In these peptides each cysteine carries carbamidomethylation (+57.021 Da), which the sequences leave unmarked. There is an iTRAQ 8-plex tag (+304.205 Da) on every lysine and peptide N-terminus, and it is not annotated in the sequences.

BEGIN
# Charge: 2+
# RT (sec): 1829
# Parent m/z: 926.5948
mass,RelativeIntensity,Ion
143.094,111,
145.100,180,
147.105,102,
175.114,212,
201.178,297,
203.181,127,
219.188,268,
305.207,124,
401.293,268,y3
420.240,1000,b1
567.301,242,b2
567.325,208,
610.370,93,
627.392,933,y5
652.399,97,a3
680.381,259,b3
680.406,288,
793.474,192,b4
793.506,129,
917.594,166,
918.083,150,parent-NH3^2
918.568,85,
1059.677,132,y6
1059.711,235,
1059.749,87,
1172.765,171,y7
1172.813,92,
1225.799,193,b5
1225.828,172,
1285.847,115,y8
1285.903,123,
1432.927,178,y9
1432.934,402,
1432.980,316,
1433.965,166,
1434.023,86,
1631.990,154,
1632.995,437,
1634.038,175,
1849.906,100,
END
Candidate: DFLLKPELLR
Conf.: 99%
Modifications: only the fixed ones; Monoisotopic mass: 1851.1443 Da; Precursor error: +16.6 ppm; Precursor neutral mass: 1851.175 Da; Order not fixed by the main ion series: P6-E7, L8-R10

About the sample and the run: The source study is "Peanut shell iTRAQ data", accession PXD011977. Sample: Arachis hypogaea. Digestion protease: trypsin. Instrument used: TripleTOF 5600.